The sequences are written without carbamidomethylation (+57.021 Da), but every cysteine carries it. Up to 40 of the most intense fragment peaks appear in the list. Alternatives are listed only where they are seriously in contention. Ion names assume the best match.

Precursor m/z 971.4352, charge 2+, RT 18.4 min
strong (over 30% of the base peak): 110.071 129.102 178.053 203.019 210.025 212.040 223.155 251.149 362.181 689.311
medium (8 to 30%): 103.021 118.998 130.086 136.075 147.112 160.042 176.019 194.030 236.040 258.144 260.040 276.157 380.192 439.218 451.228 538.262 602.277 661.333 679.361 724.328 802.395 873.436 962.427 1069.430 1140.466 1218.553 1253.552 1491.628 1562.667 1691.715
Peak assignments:
* 147.112 = y1 +K
* 276.157 = y2 +E
* 439.218 = y3 +Y
* 602.277 = y4 +Y
* 689.311 = y5 +S
* 802.395 = y6 +L
* 873.436 = y7 +A
* 1218.553 = y10 +CGQ
* 1491.628 = y13 +SAD
* 1562.667 = y14 +A
* 1691.715 = y15 +E
* 251.149 = b2 +HL
* 380.192 = b3 +E
* 451.228 = b4 +A
* 538.262 = b5 +S
* 724.328 = b7 +AD
* 1069.430 = b10 +CGQ
* 1140.466 = b11 +A
* 1253.552 = b12 +L
* 129.102 = y1-H2O
* 130.086 = y1-NH3
* 258.144 = y2-H2O
* 362.181 = b3-H2O
* 223.155 = a2
* 962.427 = parent-H2O^2
* 110.071 = immonium H
* 136.075 = immonium Y
Peptide call: HLEASADCGQALSYYEK
Confidence: 0.99
Modified residues: only the fixed ones; Calculated mass: 1940.8574 Da; Matched intensity: 70%; Bonds covered: 12 of 16; Observed mass: 1940.856 Da; Order taken from the database: H1-L2, A6-D7, C8-Q10

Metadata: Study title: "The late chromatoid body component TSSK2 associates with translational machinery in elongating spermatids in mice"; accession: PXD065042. The sample was sourced from Mus musculus. The sample: strain: C57BL/6; material: testis lysate; treatment: anti-TSSK2 immunoprecipitation; extract: co-immunoprecipitation on Protein G beads. Protease for the digest: trypsin. Fragment spectra were generated by HCD and measured on Q Exactive HF.